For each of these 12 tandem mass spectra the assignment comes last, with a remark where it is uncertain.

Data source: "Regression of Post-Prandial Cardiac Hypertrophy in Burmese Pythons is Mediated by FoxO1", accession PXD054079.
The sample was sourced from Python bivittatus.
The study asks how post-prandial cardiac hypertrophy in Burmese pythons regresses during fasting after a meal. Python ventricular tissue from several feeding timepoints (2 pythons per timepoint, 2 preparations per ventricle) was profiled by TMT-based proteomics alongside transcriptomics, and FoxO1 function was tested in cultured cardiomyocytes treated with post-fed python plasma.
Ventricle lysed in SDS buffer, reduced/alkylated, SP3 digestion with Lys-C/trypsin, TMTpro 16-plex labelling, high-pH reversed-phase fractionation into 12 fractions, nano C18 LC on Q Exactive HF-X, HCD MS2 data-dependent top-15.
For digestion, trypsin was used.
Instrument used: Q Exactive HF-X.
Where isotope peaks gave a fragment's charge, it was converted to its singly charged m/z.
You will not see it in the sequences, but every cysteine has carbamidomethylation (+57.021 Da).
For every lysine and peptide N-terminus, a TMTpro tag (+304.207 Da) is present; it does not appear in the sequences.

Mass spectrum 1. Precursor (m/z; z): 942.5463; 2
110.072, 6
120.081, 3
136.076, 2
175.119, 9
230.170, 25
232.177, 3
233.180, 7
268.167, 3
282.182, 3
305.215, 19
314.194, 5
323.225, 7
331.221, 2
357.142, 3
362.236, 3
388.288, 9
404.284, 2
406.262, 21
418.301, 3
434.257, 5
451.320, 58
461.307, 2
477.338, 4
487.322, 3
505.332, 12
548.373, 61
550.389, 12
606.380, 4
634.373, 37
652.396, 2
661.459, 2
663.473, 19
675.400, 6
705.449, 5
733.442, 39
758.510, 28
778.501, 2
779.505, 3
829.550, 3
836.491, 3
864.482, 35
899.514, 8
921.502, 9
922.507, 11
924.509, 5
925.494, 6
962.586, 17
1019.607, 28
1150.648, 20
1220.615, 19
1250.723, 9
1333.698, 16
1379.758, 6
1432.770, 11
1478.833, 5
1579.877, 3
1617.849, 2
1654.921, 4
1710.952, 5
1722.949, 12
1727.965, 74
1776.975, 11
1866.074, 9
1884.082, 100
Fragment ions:
ion	m/z
whole tag	305.215
int(GPSD)	357.142
b1	406.262
y1	451.320
a2	477.338
b2-H2O	487.322
b2	505.332
y2	550.389
a3	606.380
b3	634.373
y3	663.473
a4	705.449
b4	733.442
y4	778.501
y4 isotope	779.505
a5	836.491
b5	864.482
b6	921.502
b6 isotope	922.507
y6	962.586
y7	1019.607
y8	1150.648
b9	1220.615
b10	1333.698
b11	1432.770
Top hit: TVEVMGPSDLVK as its M+1 isotope (confidence 99%)
Calculated mass: 1882.0731 Da | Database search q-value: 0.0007

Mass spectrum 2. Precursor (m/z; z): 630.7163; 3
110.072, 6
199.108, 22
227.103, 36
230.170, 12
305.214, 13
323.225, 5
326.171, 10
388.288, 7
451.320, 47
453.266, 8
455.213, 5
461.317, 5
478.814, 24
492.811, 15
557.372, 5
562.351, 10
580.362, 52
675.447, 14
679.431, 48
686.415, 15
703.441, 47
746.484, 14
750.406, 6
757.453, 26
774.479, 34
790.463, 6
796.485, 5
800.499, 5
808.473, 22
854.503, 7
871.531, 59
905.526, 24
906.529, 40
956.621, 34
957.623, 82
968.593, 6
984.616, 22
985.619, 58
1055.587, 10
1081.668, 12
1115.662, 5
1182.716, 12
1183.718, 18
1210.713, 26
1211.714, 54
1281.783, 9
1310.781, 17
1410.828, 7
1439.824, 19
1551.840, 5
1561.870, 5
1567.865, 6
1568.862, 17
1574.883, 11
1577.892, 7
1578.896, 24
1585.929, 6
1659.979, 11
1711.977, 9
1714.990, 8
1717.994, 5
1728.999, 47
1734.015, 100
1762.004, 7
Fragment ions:
ion	m/z
whole tag	305.214
int(PEV)	326.171
y1	451.320
y5^2+	453.266
int(PEVE)	455.213
b1	461.317
b6^2+	492.811
b2-NH3	557.372
y2-H2O	562.351
y2	580.362
a3	675.447
y3	679.431
b3-NH3	686.415
b3	703.441
a4	746.484
b4-NH3	757.453
b4	774.479
y4-H2O	790.463
y4	808.473
b5-NH3	854.503
b5	871.531
y5	905.526
y5 isotope	906.529
a6	956.621
a6 isotope	957.623
b6	984.616
b6 isotope	985.619
b7	1081.668
y7	1115.662
a8	1182.716
a8 isotope	1183.718
b8	1210.713
b8 isotope	1211.714
y10-H2O	1410.828
Top hit: RLEAPLPEVEK as its M+1 isotope (confidence 99%)
Calculated mass: 1888.1279 Da | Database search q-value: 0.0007

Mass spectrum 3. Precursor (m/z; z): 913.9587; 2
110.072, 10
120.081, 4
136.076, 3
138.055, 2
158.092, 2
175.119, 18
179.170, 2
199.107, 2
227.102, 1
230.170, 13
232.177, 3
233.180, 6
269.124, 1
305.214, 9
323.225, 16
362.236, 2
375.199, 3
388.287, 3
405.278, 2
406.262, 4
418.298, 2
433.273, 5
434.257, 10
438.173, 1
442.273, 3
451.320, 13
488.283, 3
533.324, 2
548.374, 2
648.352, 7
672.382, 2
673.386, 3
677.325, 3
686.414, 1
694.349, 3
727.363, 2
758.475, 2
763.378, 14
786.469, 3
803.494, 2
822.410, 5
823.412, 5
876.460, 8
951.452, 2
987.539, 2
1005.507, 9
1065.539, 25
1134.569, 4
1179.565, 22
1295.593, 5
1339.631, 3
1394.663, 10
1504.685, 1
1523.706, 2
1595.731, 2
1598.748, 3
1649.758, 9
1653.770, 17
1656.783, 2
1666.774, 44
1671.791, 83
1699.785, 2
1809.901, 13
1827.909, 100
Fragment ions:
ion	m/z
y1-NH3	158.092
y1	175.119
whole tag	305.214
a1	406.262
b1	434.257
b2	533.324
b3	648.352
y5-NH3	677.325
y5	694.349
b4	763.378
y6	822.410
b5	876.460
y7	951.452
b6	1005.507
y9	1179.565
Top hit: EVDDLEQW(+3.99)ISER (confidence 85%)
Calculated mass: 1825.9019 Da | Precursor error: +0.5 ppm | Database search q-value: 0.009

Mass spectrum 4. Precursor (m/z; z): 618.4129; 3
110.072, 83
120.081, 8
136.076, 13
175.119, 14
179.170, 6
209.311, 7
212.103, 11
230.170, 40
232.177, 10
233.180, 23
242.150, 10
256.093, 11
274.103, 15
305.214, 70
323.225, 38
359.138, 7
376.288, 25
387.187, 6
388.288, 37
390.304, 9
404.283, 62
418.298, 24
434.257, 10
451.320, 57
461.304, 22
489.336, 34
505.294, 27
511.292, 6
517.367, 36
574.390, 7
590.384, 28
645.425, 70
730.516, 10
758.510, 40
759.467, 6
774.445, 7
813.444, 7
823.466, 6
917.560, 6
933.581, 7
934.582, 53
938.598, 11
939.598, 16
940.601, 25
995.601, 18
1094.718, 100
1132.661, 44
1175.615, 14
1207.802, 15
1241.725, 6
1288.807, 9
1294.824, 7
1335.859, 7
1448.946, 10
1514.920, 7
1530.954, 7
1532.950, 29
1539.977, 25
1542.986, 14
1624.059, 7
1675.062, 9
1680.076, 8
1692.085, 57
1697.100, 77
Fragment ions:
ion	m/z
whole tag	305.214
a1	376.288
b1	404.283
y1	451.320
b2	517.367
b3	645.425
a4	730.516
b4	758.510
y4	1094.718
y5	1207.802
y6	1335.859
y7	1448.946
Top hit: VIQIPNKK as its M+1 isotope (confidence 99%)
Calculated mass: 1851.2127 Da | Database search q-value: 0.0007

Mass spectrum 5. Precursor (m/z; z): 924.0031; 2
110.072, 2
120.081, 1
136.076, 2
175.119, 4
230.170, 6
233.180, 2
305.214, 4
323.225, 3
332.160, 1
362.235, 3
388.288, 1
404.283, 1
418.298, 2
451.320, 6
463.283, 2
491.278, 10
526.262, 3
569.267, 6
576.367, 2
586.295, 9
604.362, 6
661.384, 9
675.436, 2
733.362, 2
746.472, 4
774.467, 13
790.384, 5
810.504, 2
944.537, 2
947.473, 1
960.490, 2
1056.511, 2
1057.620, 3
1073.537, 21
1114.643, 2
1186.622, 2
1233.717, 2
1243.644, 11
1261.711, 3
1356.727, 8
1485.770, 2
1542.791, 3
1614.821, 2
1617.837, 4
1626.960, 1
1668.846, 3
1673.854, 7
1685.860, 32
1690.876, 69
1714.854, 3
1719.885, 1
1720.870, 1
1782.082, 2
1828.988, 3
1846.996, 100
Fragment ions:
ion	m/z
immonium F	120.081
y1	175.119
whole tag	305.214
b1	362.235
a2	463.283
b2	491.278
y6-NH3	569.267
a3	576.367
y6	586.295
b3	604.362
b4	661.384
y7	733.362
a5	746.472
b5	774.467
y8	790.384
b7	944.537
y10	960.490
y11-NH3	1056.511
b8	1057.620
y11	1073.537
b9	1114.643
y12	1186.622
a10	1233.717
y13	1243.644
b10	1261.711
y14	1356.727
y15	1485.770
prec	1846.996
Top hit: GEIGLP(+15.99)GIGFP(+15.99)GPSGR (confidence 70%)

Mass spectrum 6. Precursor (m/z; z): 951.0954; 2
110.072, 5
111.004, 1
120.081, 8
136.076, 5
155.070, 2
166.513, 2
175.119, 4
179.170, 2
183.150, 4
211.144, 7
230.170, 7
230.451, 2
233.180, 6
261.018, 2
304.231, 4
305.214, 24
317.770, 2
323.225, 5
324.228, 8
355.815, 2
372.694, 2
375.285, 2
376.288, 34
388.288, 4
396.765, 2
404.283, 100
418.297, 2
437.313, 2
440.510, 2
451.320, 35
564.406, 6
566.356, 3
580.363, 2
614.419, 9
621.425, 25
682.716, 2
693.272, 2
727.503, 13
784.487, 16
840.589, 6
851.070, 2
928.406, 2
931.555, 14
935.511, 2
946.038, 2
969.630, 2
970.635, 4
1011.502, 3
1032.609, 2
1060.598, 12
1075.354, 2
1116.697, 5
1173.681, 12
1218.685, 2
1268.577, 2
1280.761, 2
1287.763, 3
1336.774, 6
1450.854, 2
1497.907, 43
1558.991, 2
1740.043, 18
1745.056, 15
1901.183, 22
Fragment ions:
ion	m/z
immonium F	120.081
immonium Y	136.076
int(PL-CO)	183.150
int(PL)	211.144
whole tag	305.214
int(PLL)	324.228
a1	376.288
b1	404.283
int(PLLL)	437.313
y1	451.320
y2	564.406
int(PLLLE)	566.356
b3	614.419
y3	621.425
b4	727.503
y4	784.487
b5	840.589
y5	931.555
b6	969.630
b6 isotope	970.635
y6	1060.598
b7	1116.697
y7	1173.681
b9	1336.774
Top hit: VPLLLEFYGLK as its M+1 isotope (confidence 99%)
Calculated mass: 1899.1731 Da | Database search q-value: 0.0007

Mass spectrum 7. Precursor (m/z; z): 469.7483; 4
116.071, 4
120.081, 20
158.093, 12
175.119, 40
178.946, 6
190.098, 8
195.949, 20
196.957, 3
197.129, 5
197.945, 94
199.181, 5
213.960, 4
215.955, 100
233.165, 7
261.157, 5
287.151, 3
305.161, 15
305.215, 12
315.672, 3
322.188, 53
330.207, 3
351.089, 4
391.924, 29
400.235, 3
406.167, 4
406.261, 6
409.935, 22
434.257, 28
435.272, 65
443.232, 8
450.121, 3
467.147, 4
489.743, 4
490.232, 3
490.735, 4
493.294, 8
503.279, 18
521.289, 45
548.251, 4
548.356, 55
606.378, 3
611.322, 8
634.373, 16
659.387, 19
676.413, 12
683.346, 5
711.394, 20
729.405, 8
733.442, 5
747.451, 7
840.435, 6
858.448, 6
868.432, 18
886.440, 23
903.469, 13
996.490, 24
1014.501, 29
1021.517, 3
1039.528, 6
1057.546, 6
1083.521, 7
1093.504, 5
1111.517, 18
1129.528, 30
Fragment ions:
ion	m/z
immonium F	120.081
y1-NH3	158.093
y1	175.119
y2-NH3	305.161
whole tag	305.215
y2	322.188
a1	406.261
b1	434.257
y3	435.272
int(QD(+23.96)AQ)	467.147
a2	493.294
b2-H2O	503.279
b2	521.289
y4	548.356
a3	606.378
b3	634.373
y5-NH3	659.387
y5	676.413
b4	733.442
y6	747.451
y7-H2O	868.432
y7	886.440
y8-H2O	996.490
y8	1014.501
b7-H2O	1111.517
b7	1129.528
Top hit: ESLVEQDAQLLFR with an aluminium ion in place of three protons (+23.958 Da) (unlocalised) (confidence 90%)

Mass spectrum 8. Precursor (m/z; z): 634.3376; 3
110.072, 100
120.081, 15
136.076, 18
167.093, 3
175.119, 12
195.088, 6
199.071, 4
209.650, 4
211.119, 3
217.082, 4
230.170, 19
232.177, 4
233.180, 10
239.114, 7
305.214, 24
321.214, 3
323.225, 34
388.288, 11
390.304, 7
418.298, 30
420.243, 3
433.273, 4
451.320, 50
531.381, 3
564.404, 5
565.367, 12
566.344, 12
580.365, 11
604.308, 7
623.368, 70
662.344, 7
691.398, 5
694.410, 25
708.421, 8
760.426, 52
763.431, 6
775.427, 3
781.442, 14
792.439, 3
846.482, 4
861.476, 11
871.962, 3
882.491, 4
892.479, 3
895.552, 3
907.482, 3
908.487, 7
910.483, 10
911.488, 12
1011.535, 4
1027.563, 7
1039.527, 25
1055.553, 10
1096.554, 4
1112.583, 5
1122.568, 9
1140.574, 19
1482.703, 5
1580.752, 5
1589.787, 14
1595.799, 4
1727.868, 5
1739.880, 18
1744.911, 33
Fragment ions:
ion	m/z
immonium H	110.072
immonium F	120.081
int(HG-CO)	167.093
int(HG)	195.088
int(ES-H2O)	199.071
int(TH-CO)	211.119
int(ES)	217.082
int(TH)	239.114
whole tag	305.214
a1	390.304
b1	418.298
y1	451.320
b2	565.367
y2	566.344
y3	623.368
b3	694.410
y4	760.426
b4-H2O	763.431
b4	781.442
y5	861.476
a5	882.491
b5-H2O	892.479
b5	910.483
b5 isotope	911.488
a6	1011.535
b6	1039.527
a7	1112.583
b7-H2O	1122.568
b7	1140.574
y10	1482.703
Top hit: LFESEETHGDK as its M+1 isotope (confidence 99%)
Calculated mass: 1898.9871 Da | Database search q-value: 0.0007

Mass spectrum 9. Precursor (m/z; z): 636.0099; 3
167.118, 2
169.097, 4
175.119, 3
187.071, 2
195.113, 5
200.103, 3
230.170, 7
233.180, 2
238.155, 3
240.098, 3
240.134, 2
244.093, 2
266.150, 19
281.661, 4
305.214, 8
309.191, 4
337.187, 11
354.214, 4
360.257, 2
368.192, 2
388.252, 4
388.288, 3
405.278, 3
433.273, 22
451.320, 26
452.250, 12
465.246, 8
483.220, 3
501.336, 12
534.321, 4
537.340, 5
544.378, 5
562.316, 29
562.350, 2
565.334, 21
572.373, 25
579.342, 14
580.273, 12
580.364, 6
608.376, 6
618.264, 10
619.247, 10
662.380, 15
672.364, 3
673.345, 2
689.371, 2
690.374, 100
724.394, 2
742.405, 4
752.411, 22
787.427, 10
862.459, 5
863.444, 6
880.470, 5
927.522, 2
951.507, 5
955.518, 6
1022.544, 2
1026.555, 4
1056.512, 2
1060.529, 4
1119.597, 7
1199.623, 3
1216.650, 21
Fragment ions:
ion	m/z
int(PP-CO)	167.118
int(PA)	169.097
int(GE)	187.071
int(PP)	195.113
int(AQ)	200.103
int(PAA)	240.134
int(QN(+0.98))	244.093
int(PPA)	266.150
whole tag	305.214
int(PPAA)	337.187
y4-NH3^2+	368.192
a1	405.278
b1	433.273
y1	451.320
int(PPAAQ)	465.246
int(PAAQN(+0.98))	483.220
a2	534.321
b2	562.316
y2-H2O	562.350
int(PPAAQN(+0.98))	580.273
y2	580.364
a3	662.380
b3-H2O	672.364
b3-NH3	673.345
b3	690.374
y4	752.411
b4	787.427
y5-H2O	862.459
y5-NH3	863.444
y5	880.470
a6	927.522
y6	951.507
b6	955.518
y7	1022.544
b7	1026.555
y8	1119.597
y9-NH3	1199.623
y9	1216.650
Top hit: QEQPPAAQN(+0.98)GEK (confidence 95%)
Calculated mass: 1905.0089 Da | Precursor error: -0.5 ppm | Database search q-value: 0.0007

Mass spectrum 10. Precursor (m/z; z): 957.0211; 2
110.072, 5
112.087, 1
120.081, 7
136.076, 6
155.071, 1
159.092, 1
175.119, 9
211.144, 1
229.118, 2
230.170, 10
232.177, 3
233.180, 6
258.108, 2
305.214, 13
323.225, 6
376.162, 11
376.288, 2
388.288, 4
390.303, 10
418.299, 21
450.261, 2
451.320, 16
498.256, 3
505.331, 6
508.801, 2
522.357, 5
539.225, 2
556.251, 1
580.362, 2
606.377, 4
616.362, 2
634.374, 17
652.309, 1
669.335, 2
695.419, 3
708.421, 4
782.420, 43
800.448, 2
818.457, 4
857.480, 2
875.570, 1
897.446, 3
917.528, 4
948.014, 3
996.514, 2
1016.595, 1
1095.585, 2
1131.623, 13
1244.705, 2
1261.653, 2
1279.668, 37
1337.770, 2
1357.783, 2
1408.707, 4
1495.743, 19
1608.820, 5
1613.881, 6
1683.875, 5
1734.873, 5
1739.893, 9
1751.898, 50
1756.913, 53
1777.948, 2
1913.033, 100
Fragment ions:
ion	m/z
immonium R-NH3	112.087
immonium Y	136.076
immonium W	159.092
y1	175.119
int(DL)	229.118
whole tag	305.214
y2-NH3	376.162
a1	390.303
b1	418.299
int(PSVVD)	498.256
b2	505.331
y3-NH3	539.225
y3	556.251
a3	606.377
b3-H2O	616.362
b3	634.374
y4-NH3	652.309
y4	669.335
y5	782.420
b5-H2O	800.448
b5	818.457
y6	897.446
b6	917.528
prec-H2O^2+	948.014
y7	996.514
b7	1016.595
y8	1095.585
b8	1131.623
b9	1244.705
y10-H2O	1261.653
y10	1279.668
b10	1357.783
y11	1408.707
y12	1495.743
prec	1913.033
Top hit: LSEPSVVDLLYW(+31.99)R (confidence 90%)
Calculated mass: 1912.0267 Da | Precursor error: +0.5 ppm | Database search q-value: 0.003

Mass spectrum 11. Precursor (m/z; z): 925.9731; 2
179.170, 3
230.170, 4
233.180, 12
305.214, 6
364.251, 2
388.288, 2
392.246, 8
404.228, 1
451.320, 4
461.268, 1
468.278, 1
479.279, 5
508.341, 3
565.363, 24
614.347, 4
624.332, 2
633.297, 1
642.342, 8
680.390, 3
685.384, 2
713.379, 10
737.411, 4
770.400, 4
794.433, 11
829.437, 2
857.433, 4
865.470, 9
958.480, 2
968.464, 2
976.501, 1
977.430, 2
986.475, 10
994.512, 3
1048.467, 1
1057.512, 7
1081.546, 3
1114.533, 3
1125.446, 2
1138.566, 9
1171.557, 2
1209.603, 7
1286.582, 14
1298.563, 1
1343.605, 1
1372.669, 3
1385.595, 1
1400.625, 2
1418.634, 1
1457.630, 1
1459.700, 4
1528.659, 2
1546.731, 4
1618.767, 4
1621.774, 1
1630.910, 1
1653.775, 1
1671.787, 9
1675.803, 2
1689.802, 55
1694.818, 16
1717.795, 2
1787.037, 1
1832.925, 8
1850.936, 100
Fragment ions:
ion	m/z
whole tag	305.214
a1	364.251
b1	392.246
y1	451.320
b2-H2O	461.268
b2	479.279
y2	508.341
y3	565.363
a3	614.347
b3-H2O	624.332
b3	642.342
y4	680.390
a4	685.384
b4	713.379
y5	737.411
b5	770.400
y6	794.433
a6	829.437
b6	857.433
y7	865.470
a7	958.480
b7-H2O	968.464
y8-H2O	976.501
b7	986.475
y8	994.512
b8	1057.512
y9	1081.546
b9	1114.533
y10	1138.566
b10	1171.557
y11	1209.603
b11	1286.582
b12	1343.605
y12	1372.669
b13	1400.625
y13	1459.700
prec	1850.936
Top hit: SSYAGSEAGGDGGK (confidence 99%)
Calculated mass: 1849.9303 Da | Precursor error: +0.7 ppm | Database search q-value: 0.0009

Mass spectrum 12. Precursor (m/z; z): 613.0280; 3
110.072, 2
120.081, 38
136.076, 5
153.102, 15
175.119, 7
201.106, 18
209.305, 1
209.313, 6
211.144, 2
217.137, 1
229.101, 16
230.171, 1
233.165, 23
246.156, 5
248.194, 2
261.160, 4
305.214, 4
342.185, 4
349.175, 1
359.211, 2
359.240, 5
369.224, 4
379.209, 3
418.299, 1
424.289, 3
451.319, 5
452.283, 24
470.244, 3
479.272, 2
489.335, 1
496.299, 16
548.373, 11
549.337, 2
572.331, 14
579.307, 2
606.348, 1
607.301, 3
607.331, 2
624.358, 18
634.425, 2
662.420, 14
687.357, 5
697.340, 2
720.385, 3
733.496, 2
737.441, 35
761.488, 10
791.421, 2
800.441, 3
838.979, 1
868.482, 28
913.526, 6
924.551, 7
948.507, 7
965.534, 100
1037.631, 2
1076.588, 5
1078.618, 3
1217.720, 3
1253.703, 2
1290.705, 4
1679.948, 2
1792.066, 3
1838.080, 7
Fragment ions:
ion	m/z
immonium F	120.081
immonium Y	136.076
whole tag	305.214
a1	424.289
y1	451.319
b1	452.283
y2	548.373
b2	549.337
a3	634.425
b3	662.420
y3	687.357
a4	733.496
b4	761.488
y4	800.441
y5	913.526
b5	924.551
b6	1037.631
y6	1076.588
Top hit: FPLVYILDPK, carrying an aluminium ion in place of three protons (+23.958 Da) at an undetermined site (confidence 90%)